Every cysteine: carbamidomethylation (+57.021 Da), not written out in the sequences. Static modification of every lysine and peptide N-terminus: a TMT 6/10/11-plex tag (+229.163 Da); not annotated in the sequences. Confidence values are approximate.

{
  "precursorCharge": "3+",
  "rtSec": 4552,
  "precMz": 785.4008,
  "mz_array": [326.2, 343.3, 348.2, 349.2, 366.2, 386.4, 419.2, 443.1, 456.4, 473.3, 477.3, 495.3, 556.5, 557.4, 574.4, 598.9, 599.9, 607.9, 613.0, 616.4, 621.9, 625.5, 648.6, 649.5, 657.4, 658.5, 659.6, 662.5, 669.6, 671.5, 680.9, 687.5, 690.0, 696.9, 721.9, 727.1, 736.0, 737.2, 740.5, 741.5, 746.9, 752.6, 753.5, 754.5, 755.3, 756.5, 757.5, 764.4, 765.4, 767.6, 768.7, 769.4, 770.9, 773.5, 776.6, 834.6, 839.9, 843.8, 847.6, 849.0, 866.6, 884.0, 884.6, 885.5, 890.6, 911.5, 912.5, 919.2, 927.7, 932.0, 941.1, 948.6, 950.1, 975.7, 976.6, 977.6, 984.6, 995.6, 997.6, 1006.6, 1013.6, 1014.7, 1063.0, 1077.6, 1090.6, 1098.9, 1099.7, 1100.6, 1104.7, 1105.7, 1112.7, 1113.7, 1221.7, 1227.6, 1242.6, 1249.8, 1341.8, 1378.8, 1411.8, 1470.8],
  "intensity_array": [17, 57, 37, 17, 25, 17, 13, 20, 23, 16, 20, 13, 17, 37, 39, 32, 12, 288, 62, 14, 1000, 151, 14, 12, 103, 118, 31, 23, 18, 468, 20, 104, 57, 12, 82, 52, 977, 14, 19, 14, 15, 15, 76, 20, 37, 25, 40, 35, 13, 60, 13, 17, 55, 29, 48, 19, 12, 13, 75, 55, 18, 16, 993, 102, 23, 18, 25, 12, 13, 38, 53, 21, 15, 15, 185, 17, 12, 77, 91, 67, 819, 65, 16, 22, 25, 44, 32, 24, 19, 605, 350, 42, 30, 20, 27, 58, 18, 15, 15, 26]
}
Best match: GVSTLCEEHVEPETTLPAR [99%]
Calculated mass: 2353.1787 Da
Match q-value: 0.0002
Protein match: Lysine-rich nucleolar protein 1 (KNOP1, Q1ED39)
Species: Homo sapiens
Order not shown by the fragments: G1-V2, S3-T4, P12-E13, P17-A18
Annotation:
| m/z | ion |
|---|---|
| 343.3 | y3 |
| 456.4 | y4 |
| 557.4 | y5 |
| 574.4 | b4 |
| 613.0 | b9-H2O 2+ |
| 621.9 | b9 2+ |
| 625.5 | y11 2+ |
| 657.4 | y17 3+ |
| 658.5 | y6 |
| 662.5 | b10-H2O 2+ |
| 671.5 | b10 2+ |
| 680.9 | y12-H2O 2+ |
| 687.5 | b5 |
| 736.0 | b11 2+ |
| 847.6 | b6 |
| 849.0 | b13 2+ |
| 884.6 | y8 |
| 885.5 | y8 isotope |
| 948.6 | a7 |
| 976.6 | b7 |
| 977.6 | b7 isotope |
| 995.6 | y9-H2O |
| 997.6 | b16-H2O 2+ |
| 1006.6 | b16 2+ |
| 1013.6 | y9 |
| 1014.7 | y9 isotope |
| 1077.6 | a8 |
| 1090.6 | b18 2+ |
| 1105.7 | b8 |
| 1112.7 | y10 |
| 1113.7 | y10 isotope |
| 1242.6 | b9 |
| 1249.8 | y11 |
| 1378.8 | y12 |
| 1470.8 | b11 |

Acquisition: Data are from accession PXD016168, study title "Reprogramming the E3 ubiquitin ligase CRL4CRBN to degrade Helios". Source species: Homo sapiens. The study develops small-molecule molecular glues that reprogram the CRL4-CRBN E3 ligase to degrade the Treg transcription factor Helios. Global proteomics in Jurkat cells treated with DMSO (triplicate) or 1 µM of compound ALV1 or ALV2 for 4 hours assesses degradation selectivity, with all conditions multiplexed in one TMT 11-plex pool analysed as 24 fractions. Experimental condition: run type: fraction series; strain: Jurkat; material: cells; health: T-cell acute lymphoblastic leukemia cell line; time: 4 hours; tmt channels: vehicle (DMSO) x3, ALV1 1 µM, ALV2 1 µM; fraction: 20. The peptides come from proteins digested with trypsin. Run on Orbitrap Fusion Lumos, fragmented with CID. Fragment m/z values are accurate only to about 0.5.